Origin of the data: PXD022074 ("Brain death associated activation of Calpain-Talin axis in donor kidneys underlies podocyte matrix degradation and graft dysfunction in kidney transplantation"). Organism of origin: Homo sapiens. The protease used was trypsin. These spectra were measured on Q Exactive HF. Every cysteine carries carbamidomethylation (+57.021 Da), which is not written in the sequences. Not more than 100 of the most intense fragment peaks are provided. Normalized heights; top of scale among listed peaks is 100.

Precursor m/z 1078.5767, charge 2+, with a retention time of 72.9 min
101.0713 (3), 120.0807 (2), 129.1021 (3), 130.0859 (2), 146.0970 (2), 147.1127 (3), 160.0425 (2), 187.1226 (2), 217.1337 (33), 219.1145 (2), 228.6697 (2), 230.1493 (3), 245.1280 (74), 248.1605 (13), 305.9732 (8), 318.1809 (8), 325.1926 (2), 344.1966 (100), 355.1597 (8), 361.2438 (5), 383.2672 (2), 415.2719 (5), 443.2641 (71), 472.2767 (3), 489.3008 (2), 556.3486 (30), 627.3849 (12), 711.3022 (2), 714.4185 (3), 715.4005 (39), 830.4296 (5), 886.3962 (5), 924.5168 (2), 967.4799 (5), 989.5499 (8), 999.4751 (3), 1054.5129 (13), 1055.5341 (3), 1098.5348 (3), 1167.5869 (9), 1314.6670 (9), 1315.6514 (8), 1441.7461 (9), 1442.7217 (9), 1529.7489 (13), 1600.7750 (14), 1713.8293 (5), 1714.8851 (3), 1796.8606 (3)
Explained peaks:
- 147.1127: y1+ +K
- 248.1605: y2+ +T
- 361.2438: y3+ +L
- 489.3008: y4+ +Q
- 715.4005: y6+ +PE
- 830.4296: y7+ +D
- 967.4799: y8+ +H
- 1054.5129: y9+ +S
- 1167.5869: y10+ +L
- 1314.6670: y11+ +F
- 1442.7217: y12+ +Q
- 1529.7489: y13+ +S
- 1600.7750: y14+ +A
- 245.1280: b2+ +[Delta:H(2)C(2)]-AF
- 344.1966: b3+ +V
- 443.2641: b4+ +V
- 556.3486: b5+ +L
- 627.3849: b6+ +A
- 714.4185: b7+ +S
- 989.5499: b9+ +QF
- 1441.7461: b13+
- 129.1021: y1-H2O+
- 130.0859: y1-NH3+
- 230.1493: y2-H2O+
- 472.2767: y4-NH3+
- 217.1337: a2+
- 415.2719: a4+
- 355.1597: int PEQ
- 383.2672: int VVLA
- 101.0713: Imm-Q
- 120.0807: Imm-F
Candidate sequences:
1. [Delta:H(2)C(2)]-AFVVLASQFLSHDPEQLTK	highly likely
PTMs: an acetaldehyde adduct on the N-terminus; Theoretical neutral mass: 2155.1314 Da; Precursor error: +3.5 ppm; Backbone bonds with an ion: 16 of 18; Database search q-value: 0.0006; Protein: Acyl-coenzyme A synthetase ACSM2A, mitochondrial (ACSM2A, Q08AH3); Residues: 507-525; Organism: Homo sapiens; Measured neutral mass: 2155.139 Da